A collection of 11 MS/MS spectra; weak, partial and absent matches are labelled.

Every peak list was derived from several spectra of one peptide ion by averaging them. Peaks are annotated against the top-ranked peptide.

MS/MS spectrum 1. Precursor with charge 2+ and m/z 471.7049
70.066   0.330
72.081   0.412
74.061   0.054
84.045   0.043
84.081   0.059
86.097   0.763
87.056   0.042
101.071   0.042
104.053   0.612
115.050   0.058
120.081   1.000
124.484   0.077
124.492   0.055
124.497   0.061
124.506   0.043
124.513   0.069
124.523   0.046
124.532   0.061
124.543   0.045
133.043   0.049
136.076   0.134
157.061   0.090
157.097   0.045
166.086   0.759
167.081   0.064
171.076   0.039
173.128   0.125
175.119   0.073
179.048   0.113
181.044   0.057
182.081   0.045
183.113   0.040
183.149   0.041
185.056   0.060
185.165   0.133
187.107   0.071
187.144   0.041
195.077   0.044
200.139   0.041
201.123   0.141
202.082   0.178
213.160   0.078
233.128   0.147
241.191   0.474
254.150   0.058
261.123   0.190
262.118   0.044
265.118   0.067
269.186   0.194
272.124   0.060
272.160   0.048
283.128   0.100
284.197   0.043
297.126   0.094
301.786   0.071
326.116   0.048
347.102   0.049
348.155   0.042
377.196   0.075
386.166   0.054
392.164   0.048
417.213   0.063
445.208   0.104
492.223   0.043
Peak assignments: 70.07: Imm-P, 87.06: Imm-N, 104.05: Imm-M, 120.08: Imm-F, 136.08: Imm-Y, 166.09: y1+, 185.06: b2-NH3+, 202.08: b2+, 297.13: y2+, 348.16: internal-SPY, 386.17: b4+, 392.16: internal-PYM, 445.21: internal-PSPY
Call: SNPSPYMF
Match confidence: secure
Close rivals: none
Modified residues: none | Theoretical neutral mass: 941.3953 Da | Bonds covered: 4 of 7 | Source protein: Anthranilate synthase component 1 (trpE, P00895) | Residues: 287-294 | Residues the ladder does not order: S1-N2, P3-S4, P5-Y6

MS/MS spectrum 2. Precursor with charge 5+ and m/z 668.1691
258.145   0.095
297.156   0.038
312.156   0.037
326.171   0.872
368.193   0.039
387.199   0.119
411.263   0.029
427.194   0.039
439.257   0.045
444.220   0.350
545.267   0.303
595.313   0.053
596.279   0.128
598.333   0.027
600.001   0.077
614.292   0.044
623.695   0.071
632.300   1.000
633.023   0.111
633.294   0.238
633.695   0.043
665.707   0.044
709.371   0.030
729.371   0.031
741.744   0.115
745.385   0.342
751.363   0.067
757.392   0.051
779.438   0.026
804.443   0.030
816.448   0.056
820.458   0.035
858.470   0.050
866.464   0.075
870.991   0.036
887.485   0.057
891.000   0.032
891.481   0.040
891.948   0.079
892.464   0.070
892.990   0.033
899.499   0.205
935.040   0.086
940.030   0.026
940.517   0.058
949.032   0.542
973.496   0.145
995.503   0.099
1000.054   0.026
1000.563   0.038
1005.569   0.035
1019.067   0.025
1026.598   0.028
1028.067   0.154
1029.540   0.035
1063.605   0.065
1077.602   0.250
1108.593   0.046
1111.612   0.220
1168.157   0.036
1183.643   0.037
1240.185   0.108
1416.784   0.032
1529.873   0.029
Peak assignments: 258.15: b3+, 297.16: internal-PQA, 326.17: internal-PID, 368.19: internal-PQAA, 387.20: y3+, 427.19: y4-NH3+, 439.26: internal-PIDI, 444.22: y4+, 545.27: y5+, 595.31: internal-PQAALN, 614.29: y6-H2O+, 632.30: y6+, 633.02: b17+++, 633.29: y6+ isotope, 745.39: y7+, 858.47: y8+, 940.03: b17-H2O++, 940.52: b17-NH3++, 949.03: b17++, 973.50: y9+, 1019.07: b19-H2O++, 1028.07: b19++, 1077.60: b20++, 1183.64: y11+, 1240.19: b23++
Call: SGLPQAALNYIKRIEELTGVPIDIISTGPDR
Match confidence: favoured
Close rivals: SGLPQAALN[Deamidated]YIKRIEQLTGVPIDIISTGPDR - outside chance

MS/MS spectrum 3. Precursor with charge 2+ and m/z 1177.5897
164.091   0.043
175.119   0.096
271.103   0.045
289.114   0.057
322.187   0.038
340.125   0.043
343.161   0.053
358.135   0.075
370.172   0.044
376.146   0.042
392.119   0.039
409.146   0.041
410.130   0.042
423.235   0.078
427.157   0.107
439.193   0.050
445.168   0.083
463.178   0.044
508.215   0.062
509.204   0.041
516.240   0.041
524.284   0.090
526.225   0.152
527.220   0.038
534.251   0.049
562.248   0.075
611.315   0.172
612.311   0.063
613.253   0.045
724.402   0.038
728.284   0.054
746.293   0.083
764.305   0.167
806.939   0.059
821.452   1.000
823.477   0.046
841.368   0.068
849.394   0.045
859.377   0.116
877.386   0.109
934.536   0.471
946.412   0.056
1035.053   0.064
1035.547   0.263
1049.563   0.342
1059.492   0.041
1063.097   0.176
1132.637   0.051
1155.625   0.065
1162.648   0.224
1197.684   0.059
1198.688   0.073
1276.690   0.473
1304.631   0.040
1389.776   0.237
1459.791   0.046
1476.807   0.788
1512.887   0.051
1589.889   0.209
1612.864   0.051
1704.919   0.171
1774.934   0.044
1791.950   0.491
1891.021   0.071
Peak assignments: 175.12: y1+, 271.10: b4-H2O+, 289.11: b4+, 322.19: y2+, 358.14: b5-H2O+, 376.15: b5+, 423.24: y3+, 445.17: b6-H2O+, 463.18: b6+, 524.28: y4+, 534.25: a7+, 562.25: b7+, 611.32: y5+, 612.31: y5+ isotope, 724.40: y6+, 746.29: b9-H2O+, 764.31: b9+, 821.45: y7+, 849.39: a10+, 859.38: b10-H2O+, 877.39: b10+, 934.54: y8+, 946.41: b11-H2O+, 1049.56: y9+, 1059.49: b12-H2O+, 1162.65: y10+, 1459.79: y13-H2O+, 1774.93: y16-H2O+
Call: SGGSSSVSDISLN[Deamidated]LDLPLSTTFR
Match confidence: secure
Close rivals: none
Modified residues: deamidation on N13 | Theoretical neutral mass: 2353.1649 Da | Bonds covered: 16 of 22 | Source protein: HTH-type transcriptional repressor AllR (allR, P0ACN4) | Residues: 37-59 | Residues the ladder does not order: S1-S4, S8-D9, S11-N13

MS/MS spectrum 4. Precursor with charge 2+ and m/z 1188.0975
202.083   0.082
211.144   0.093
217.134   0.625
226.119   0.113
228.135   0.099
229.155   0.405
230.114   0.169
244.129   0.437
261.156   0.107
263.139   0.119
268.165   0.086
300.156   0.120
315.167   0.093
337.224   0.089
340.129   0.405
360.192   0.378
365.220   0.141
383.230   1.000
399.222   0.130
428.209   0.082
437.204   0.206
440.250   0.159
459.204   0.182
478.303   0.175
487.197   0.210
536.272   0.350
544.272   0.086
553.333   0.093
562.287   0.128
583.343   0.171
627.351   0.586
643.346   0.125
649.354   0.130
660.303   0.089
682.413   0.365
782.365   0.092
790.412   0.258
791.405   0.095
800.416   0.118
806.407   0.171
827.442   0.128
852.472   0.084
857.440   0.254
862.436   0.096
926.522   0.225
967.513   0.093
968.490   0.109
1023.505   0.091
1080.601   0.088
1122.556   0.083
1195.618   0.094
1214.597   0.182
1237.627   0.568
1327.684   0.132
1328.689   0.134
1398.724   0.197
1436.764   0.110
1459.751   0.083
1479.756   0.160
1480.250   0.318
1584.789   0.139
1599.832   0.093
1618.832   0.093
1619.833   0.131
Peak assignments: 230.11: b3+, 244.13: y2-NH3+, 261.16: y2+, 660.30: b7-H2O+, 791.41: b8+, 800.42: y7+, 857.44: y8+, 1214.60: y11+, 1327.68: y12+, 1328.69: y12+ isotope, 1398.72: y13+, 1584.79: y14+
Call: SAALGYDLWALTQQGPAEELNK
Match confidence: probable
Close rivals: none
Modified residues: none | Theoretical neutral mass: 2374.1805 Da | Bonds covered: 8 of 21 | Source protein: Malonyl CoA-acyl carrier protein transacylase (fabD, P0AAI9) | Residues: 37-58 | Residues the ladder does not order: S1-A3, L4-L8, T12-Q14, P16-L20, N21-K22

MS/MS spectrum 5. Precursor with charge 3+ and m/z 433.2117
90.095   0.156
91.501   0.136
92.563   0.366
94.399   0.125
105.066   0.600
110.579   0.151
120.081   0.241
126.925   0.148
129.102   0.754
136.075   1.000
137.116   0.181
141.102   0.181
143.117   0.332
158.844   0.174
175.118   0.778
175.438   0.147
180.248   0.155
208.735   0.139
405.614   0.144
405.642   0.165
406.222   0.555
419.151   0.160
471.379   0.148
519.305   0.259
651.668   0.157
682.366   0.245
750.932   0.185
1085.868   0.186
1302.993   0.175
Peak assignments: 136.08: Imm-Y, 175.12: y1+, 406.22: y3+, 519.31: y4+, 682.37: y5+
Call: SQGLDDYICKR
Match confidence: probable
Close rivals: none
Modified residues: none | Theoretical neutral mass: 1296.6132 Da | Bonds covered: 4 of 10 | Source protein: CTP synthase (pyrG, P0A7E5) | Residues: 253-263 | Residues the ladder does not order: S1-D6, C9-K10

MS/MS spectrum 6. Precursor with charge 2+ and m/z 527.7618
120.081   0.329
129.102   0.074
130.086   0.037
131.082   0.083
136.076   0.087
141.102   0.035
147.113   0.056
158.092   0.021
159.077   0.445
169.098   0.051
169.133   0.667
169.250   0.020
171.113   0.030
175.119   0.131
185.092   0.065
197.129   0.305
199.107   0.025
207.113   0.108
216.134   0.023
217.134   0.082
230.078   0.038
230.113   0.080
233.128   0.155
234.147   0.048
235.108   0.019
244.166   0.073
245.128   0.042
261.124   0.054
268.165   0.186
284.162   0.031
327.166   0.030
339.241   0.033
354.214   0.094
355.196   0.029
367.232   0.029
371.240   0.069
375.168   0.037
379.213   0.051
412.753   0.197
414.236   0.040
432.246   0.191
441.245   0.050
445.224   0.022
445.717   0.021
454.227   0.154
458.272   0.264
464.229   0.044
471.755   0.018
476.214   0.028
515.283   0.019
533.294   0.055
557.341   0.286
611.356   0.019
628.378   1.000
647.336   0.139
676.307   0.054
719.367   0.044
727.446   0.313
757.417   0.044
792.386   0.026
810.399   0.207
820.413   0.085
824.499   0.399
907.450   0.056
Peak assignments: 120.08: Imm-F, 129.10: y1-H2O+, 130.09: y1-NH3+, 136.08: Imm-Y, 147.11: y1+, 216.13: y2-H2O+, 217.13: a2+, 234.15: y2+, 245.13: b2+, 375.17: internal-PYN, 414.24: y4-H2O+, 432.25: y4+, 445.22: y8-H2O++, 445.72: y8-NH3++, 454.23: y8++, 476.21: internal-PYNT, 515.28: y5-H2O+, 533.29: y5+, 647.34: y6+, 792.39: y7-H2O+, 810.40: y7+, 907.45: y8+
Call: FPYNTPTSK
Match confidence: probable
Close rivals: none
Modified residues: none | Theoretical neutral mass: 1053.5131 Da | Bonds covered: 7 of 8 | Residues the ladder does not order: P6-T7

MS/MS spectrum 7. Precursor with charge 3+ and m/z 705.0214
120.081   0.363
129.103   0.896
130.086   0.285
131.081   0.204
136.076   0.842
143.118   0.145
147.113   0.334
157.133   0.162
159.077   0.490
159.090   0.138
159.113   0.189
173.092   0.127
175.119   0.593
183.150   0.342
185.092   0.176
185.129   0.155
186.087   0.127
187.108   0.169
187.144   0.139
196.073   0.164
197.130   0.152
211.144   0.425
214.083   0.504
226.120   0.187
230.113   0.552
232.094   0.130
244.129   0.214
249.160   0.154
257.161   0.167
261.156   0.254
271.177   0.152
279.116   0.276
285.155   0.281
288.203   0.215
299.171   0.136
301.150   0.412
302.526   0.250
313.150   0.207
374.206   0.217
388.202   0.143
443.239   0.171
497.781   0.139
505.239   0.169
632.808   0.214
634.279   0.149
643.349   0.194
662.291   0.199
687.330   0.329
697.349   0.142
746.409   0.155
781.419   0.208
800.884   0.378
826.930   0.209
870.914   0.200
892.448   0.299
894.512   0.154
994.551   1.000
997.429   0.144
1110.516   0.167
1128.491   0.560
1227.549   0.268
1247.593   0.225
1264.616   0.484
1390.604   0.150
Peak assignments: 131.08: a2+, 136.08: Imm-Y, 159.08: b2+, 175.12: y1+, 230.11: b3+, 301.15: b4+, 374.21: internal-PLY, 800.88: y14++, 1128.49: y10+, 1227.55: y11+, 1390.60: y12+
Call: SAAAIVPLYVGMANHEQADR
Match confidence: probable
Close rivals: none
Modified residues: none | Theoretical neutral mass: 2112.0422 Da | Bonds covered: 8 of 19 | Source protein: Cytoplasmic trehalase (treF, P62601) | Residues: 415-434 | Residues the ladder does not order: S1-A2, I5-V6, P7-L8, G11-D19

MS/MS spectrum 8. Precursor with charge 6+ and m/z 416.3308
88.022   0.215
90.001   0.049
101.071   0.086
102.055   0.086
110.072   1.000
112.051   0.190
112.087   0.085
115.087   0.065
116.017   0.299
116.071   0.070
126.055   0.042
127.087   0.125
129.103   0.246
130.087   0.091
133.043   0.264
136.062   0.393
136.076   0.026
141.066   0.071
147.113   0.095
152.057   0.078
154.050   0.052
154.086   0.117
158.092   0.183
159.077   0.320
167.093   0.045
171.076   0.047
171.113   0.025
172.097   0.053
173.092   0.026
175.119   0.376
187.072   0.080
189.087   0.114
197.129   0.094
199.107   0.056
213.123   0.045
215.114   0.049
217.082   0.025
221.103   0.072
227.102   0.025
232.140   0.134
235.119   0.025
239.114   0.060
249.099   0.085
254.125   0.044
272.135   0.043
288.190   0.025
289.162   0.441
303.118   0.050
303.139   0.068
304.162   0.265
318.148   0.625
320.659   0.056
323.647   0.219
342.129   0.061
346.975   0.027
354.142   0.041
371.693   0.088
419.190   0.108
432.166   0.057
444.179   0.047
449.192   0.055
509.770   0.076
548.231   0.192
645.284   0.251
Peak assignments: 101.07: Imm-Q, 102.06: Imm-E, 110.07: Imm-H, 112.09: Imm-R-NH3, 133.04: Imm-C(cam), 158.09: y1-NH3+, 175.12: y1+, 189.09: a2+, 215.11: y2-NH3+, 217.08: b2+, 232.14: y2+, 272.14: y3-NH3+, 289.16: y3+, 354.14: b3+, 432.17: y4-NH3+, 449.19: y4+
Call: SEHEHC[Carbamidomethyl]GHGHQHEHGQC[Carbamidomethyl]C[Carbamidomethyl]GGR
Match confidence: probable
Close rivals: none
Modified residues: carbamidomethylation on C6, carbamidomethylation on C17 and carbamidomethylation on C18 | Theoretical neutral mass: 2491.9414 Da | Bonds covered: 6 of 20 | Source protein: Transcriptional regulator YqjI (yqjI, P64588) | Residues: 26-46 | Residues the ladder does not order: S1-E2, E4-C17

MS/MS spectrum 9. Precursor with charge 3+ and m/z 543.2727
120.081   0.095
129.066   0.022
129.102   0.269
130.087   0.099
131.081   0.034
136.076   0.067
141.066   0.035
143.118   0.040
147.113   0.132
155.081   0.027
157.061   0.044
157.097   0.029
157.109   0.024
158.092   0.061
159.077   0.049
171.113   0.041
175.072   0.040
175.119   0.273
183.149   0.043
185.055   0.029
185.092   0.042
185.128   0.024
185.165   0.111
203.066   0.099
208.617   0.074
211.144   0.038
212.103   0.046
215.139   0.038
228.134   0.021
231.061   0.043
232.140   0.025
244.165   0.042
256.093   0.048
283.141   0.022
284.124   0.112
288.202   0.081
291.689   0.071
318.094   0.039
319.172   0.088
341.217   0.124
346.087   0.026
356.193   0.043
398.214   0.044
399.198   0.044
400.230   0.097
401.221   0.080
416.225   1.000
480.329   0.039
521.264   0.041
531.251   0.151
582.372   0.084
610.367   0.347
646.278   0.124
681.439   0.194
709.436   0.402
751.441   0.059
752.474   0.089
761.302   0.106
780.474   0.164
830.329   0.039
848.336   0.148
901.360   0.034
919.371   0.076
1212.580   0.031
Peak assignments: 129.10: internal-GV-CO, 131.08: internal-AS-CO, 141.07: internal-AS-H2O, 143.12: internal-VA-CO, 157.10: internal-GV, 157.11: y1-H2O+, 158.09: y1-NH3+, 159.08: internal-AS, 171.11: internal-VA, 175.07: internal-SD-CO, 175.12: y1+, 183.15: internal-PL-CO, 185.06: internal-SD-H2O, 185.09: internal-PS, 203.07: internal-SD, 208.62: y4++, 211.14: internal-PL, 231.06: internal-DD, 232.14: y2+, 318.09: internal-SDD, 319.17: y3+, 346.09: internal-DDD, 398.21: y4-H2O+, 399.20: y4-NH3+, 400.23: b4+, 416.23: y4+, 531.25: y5+, 582.37: a6+, 610.37: b6+, 646.28: y6+, 681.44: a7+, 709.44: b7+, 752.47: a8+, 761.30: y7+, 780.47: b8+, 830.33: y8-H2O+, 848.34: y8+, 901.36: y9-H2O+, 919.37: y9+, 1212.58: b12+
Call: SGVRPLVASDDDPSGR
Match confidence: secure
Close rivals: none
Modified residues: none | Theoretical neutral mass: 1626.7962 Da | Bonds covered: 11 of 15 | Source protein: Anaerobic glycerol-3-phosphate dehydrogenase subunit A (glpA, P0A9C0) | Residues: 312-327 | Residues the ladder does not order: S1-R4, P5-L6

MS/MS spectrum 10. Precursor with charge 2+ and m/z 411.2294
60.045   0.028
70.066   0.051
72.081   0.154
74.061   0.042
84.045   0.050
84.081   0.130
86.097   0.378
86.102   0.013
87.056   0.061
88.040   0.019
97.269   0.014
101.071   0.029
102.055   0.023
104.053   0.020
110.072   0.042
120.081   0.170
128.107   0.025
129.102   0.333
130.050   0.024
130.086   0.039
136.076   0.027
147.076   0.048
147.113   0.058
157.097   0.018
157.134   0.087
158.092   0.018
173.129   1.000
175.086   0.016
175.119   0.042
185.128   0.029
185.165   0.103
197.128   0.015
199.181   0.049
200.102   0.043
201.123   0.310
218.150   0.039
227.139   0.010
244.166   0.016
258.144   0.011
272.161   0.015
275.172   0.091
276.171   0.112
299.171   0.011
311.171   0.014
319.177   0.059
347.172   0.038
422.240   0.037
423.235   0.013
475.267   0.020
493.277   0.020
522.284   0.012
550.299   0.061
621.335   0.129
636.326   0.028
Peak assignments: 60.05: a1+, 84.05: Imm-Q-NH3, 84.08: Imm-K-NH3, 86.10: Imm-L/I, 101.07: Imm-Q, 120.08: Imm-F, 130.05: y1-NH3+, 147.08: y1+, 157.13: internal-LA-CO, 173.13: a2+, 185.13: internal-LA, 200.10: internal-AGA, 201.12: b2+, 244.17: a3+, 258.14: y2-NH3+, 272.16: b3+, 275.17: y2+, 276.17: internal-FK, 311.17: y6++, 347.17: internal-AGAF, 422.24: y3+, 475.27: y4-H2O+, 493.28: y4+, 550.30: y5+, 621.34: y6+
Call: SLAGAFKQ
Match confidence: secure
Close rivals: none
Modified residues: none | Theoretical neutral mass: 820.4443 Da | Bonds covered: 6 of 7 | Source protein: Mechanosensing system component YbdG (ybdG, P0AAT4) | Residues: 408-415 | Residues the ladder does not order: S1-L2

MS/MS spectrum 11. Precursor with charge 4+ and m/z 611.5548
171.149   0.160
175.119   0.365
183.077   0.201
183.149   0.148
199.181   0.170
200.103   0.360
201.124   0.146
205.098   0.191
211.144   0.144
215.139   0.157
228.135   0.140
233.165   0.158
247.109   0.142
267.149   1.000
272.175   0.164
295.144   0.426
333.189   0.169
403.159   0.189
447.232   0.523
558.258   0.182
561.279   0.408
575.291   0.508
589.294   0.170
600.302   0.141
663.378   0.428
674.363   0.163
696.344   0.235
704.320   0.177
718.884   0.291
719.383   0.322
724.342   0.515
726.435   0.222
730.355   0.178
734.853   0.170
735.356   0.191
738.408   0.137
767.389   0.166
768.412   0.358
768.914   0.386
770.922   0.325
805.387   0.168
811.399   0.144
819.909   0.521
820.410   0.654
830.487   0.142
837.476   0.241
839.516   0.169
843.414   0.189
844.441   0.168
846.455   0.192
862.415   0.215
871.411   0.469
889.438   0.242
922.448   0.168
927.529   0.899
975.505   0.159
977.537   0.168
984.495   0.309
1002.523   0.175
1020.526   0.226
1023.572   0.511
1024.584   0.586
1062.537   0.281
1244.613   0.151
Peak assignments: 175.12: y1+, 333.19: y3+, 447.23: y4+, 561.28: b4+, 575.29: y5+, 600.30: y11++, 674.36: y6+, 696.34: a5+, 724.34: b5+, 730.36: y13++, 734.85: b11++, 735.36: b11++ isotope, 811.40: b13-NH3++, 819.91: b13++, 820.41: b13++ isotope, 843.41: a6+, 862.42: y8+, 871.41: b6+, 975.51: y9+, 984.50: b7+, 1062.54: y10+, 1244.61: b9+
Call: RFEQYFLPYHSLGMVQNASR
Match confidence: secure
Close rivals: none
Modified residues: none | Theoretical neutral mass: 2442.1903 Da | Bonds covered: 14 of 19 | Source protein: Uncharacterized protein YphG (yphG, P76585) | Residues: 336-355 | Residues the ladder does not order: R1-Q4, P8-Y9, A18-S19

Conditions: Sampled organism(s): Escherichia coli. Peptide fragmentation: HCD.